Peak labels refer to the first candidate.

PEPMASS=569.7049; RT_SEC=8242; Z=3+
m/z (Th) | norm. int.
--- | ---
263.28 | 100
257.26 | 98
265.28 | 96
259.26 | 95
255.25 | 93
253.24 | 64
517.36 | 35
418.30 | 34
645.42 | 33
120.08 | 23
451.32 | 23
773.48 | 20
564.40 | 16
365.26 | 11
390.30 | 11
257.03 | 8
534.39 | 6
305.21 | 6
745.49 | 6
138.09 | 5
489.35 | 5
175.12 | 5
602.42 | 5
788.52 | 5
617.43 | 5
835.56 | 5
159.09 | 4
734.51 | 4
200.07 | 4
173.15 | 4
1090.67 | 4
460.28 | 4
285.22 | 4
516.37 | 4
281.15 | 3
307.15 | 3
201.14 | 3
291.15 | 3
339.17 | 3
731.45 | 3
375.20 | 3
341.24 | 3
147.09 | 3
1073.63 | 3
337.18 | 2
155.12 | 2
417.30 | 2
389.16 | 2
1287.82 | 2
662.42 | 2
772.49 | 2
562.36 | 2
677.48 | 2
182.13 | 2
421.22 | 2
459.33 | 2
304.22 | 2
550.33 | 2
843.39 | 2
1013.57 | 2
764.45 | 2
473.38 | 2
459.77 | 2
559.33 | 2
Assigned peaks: 305.21 = intact tag | 390.30 = a(1) | 418.30 = b(1) | 451.32 = y(1) | 517.36 = b(2) | 564.40 = y(2) | 617.43 = a(3) | 645.42 = b(3) | 677.48 = y(3) | 734.51 = y(4) | 745.49 = a(4) | 773.48 = b(4) | 835.56 = y(5)
Best match: (+304.21)-IVQQVTGILK(+304.21) (confidence 99%)
Monoisotopic mass: 1706.0951 Da | Backbone bonds with an ion: 9 of 9 | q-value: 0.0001 | Precursor neutral mass: 1706.093 Da | Order not shown by the fragments: none

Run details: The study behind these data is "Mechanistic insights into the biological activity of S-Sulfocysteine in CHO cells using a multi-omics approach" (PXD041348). The analysed material came from Cricetulus griseus. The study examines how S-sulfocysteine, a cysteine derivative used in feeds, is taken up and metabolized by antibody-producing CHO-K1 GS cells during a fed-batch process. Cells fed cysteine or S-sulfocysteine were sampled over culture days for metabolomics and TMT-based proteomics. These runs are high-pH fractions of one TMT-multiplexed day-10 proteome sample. The sample: run type: fraction series; strain: CHO-K1 GS; material: cells; extract: tryptic peptides, high pH reversed-phase fraction; fraction: fraction 4. Proteins were subjected to digestion with trypsin. MS instrument: timsTOF Pro.